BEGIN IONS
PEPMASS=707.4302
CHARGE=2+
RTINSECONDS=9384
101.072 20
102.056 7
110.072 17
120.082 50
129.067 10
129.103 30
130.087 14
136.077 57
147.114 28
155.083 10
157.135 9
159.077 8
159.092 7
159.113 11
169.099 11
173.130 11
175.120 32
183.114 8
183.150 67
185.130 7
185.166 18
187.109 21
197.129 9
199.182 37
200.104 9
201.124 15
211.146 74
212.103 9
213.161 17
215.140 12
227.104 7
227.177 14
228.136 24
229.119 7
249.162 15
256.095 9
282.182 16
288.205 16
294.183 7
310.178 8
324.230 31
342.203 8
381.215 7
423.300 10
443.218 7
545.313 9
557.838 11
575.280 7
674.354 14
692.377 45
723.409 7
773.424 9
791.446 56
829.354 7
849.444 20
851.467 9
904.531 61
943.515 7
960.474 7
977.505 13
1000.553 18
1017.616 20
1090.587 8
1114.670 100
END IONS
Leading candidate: VSIPLIVFQELR
Confidence: confident, 99%
Mods: none | Elemental formula: C67H112N16O17 | Calculated mass: 1412.8391 Da | Precursor error: +4.7 ppm | Bond coverage: 9 of 11 | Precursor neutral mass: 1412.846 Da | Stretches of unproven order: V1-S2, Q9-E10
Fragment annotation: 1114.670 is y9 | 904.531 is y7 | 791.446 is y6 | 120.082 is F immonium | 692.377 is y5 | 175.120 is y1 | 324.230 is int. IPL | 187.109 is b2 | 1017.616 is y8 | 101.072 is Q immonium | 288.205 is y2 | 282.182 is b3-H2O | 159.113 is a2 | 557.838 is y9²⁺ | 169.099 is b2-H2O | 423.300 is int. PLIV | 545.313 is y4 | 102.056 is E immonium

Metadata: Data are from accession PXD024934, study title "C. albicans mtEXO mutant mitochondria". Sample organism: Candida albicans. Recorded for this sample: material: isolated mitochondria; extract: FASP trypsin digest. Protease used: trypsin. Instrument = LTQ Orbitrap Elite; fragmentation = HCD.